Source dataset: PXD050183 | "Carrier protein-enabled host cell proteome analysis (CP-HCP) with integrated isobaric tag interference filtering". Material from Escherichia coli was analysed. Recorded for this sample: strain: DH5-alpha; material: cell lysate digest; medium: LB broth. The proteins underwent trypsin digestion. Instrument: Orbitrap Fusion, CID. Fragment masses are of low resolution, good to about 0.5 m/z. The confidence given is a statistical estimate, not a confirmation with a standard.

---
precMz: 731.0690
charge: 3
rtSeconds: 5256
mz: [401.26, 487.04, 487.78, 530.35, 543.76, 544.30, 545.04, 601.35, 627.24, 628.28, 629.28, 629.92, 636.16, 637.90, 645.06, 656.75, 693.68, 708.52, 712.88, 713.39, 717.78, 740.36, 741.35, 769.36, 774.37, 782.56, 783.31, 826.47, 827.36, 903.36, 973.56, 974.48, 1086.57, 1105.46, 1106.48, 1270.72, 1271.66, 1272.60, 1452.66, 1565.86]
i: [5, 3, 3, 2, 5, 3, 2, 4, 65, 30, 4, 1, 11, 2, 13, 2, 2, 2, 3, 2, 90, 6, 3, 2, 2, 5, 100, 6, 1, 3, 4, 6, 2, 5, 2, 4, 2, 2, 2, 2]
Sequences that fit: {"(+229.16)-ILELAGFLDSYIPEPER": "confident, 99%"}
PTMs: a TMT 6/10/11-plex tag on the N-terminus
Formula: C99[13C]4H160N21[15N]O30
Intensity explained: 88%
Bonds covered: 8 of 16
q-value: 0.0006
Source protein: Elongation factor Tu (tufA, P0A6N3)
Residues: 189-205
Protein's organism: Escherichia coli
Neutral mass: 2190.185 Da
Peak assignments: y3 401.26 | y5 627.24 | y6 740.36 | y7 903.36 | y9 1105.46 | b5 769.36 | b6 826.47 | b7 973.56 | b8 1086.57 | b8^2 543.76 | b10^2 645.06 | b12^2 783.31 | b10-H2O 1270.72 | b10-H2O^2 636.16 | b11-H2O^2 717.78 | y5 M+1 628.28 | y6 M+1 741.35 | b6 M+1 827.36 | y9 M+1 1106.48 | b10-H2O M+1 1271.66